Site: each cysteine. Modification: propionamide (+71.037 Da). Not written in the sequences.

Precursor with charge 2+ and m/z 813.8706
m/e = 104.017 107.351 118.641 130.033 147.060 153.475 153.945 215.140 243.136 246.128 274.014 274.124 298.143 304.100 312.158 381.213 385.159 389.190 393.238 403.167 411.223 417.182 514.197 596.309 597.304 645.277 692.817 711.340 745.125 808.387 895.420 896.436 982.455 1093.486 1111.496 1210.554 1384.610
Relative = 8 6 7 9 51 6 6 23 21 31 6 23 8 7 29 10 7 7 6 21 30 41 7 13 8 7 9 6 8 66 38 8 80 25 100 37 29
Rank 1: IECVESSPDNTYAK
Reliability: 99%
Formula: C68H107N17O27S | Share of listed intensity explained: 74% | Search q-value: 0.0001 | Source protein: DNA-directed RNA polymerase subunit alpha (rpoA, A0A1M6GAI9) | Position in protein: 9-22
What each peak is:
381.21  y3
596.31  y5
711.34  y6
808.39  y7
895.42  y8
982.46  y9
1111.50  y10
1210.55  y11
1384.61  y12
692.82  y12(2+)
243.14  b2
417.18  b3
1093.49  y10-H2O
215.14  a2
389.19  a3
246.13  internal-CV-CO
274.12  internal-CV
304.10  internal-EC
385.16  internal-ECV-H2O
403.17  internal-ECV

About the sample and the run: The sample was sourced from Desulfofundulus sp. TPOSR. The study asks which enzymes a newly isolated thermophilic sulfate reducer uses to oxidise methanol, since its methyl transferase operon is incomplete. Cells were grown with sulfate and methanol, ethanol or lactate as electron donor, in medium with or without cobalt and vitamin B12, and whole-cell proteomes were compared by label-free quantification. Recorded for this sample: strain: TPOSR (DSM 110707); genome: GCF_011393055.1; material: cells; treatment: lactate (20 mM) as electron donor; time: mid-exponential phase. Protease for the digest: trypsin. Instrument: Orbitrap Exploris 480; fragmentation: HCD.